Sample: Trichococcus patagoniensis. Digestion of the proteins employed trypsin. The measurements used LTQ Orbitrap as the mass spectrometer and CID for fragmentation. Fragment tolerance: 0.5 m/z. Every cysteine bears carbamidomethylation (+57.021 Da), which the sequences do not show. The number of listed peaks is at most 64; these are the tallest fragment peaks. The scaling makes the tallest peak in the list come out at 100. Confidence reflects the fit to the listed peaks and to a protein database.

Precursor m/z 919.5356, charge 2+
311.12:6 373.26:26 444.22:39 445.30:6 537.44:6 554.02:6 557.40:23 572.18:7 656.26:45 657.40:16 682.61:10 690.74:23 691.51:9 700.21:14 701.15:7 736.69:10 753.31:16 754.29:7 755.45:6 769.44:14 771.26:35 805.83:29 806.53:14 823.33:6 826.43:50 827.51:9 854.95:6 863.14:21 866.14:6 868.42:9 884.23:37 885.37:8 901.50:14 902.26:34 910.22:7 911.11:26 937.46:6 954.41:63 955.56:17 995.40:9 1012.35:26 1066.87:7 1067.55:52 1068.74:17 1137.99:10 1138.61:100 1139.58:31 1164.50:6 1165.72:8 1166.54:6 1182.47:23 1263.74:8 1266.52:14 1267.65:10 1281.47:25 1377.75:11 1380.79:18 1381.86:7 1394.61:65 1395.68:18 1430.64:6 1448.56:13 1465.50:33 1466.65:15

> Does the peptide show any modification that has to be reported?
No, nothing to report.

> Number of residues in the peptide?
The peptide is 17 residues long.

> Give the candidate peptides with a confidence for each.
INTENKAIQGIVIAPTR - confident, 99%

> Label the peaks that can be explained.
* 311.12 = b3-18
* 373.26 = y3
* 444.22 = y4
* 445.30 = y4 13C
* 554.02 = b5-18
* 557.40 = y5
* 572.18 = b5
* 656.26 = y6
* 657.40 = y6 13C
* 690.74 = y13^2+
* 700.21 = b6
* 701.15 = b6 13C
* 753.31 = b7-18
* 769.44 = y7
* 771.26 = b7
* 805.83 = y15^2+
* 826.43 = y8
* 827.51 = y8 13C
* 863.14 = y16^2+
* 884.23 = b8
* 885.37 = b8 13C
* 937.46 = y9-17
* 954.41 = y9
* 955.56 = y9 13C
* 995.40 = b9-17
* 1012.35 = b9
* 1067.55 = y10
* 1068.74 = y10 13C
* 1138.61 = y11
* 1139.58 = y11 13C
* 1164.50 = b11-18
* 1182.47 = b11
* 1266.52 = y12
* 1267.65 = y12 13C
* 1281.47 = b12
* 1377.75 = b13-17
* 1380.79 = y13
* 1381.86 = y13 13C
* 1394.61 = b13
* 1395.68 = b13 13C
* 1448.56 = b14-17
* 1465.50 = b14
* 1466.65 = b14 13C

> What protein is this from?
DEAD-box ATP-dependent RNA helicase CshA (cshA, A0A2T5IF61), residues 63 to 79.

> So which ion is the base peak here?
The peak at m/z 1138.61 is y11: the last 11 residues (AIQGIVIAPTR), charge 1+.

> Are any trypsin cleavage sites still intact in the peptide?
Missed sites: 1, after K6.

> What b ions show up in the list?
b5, b6, b7, b8, b9, b11, b12, b13 and b14.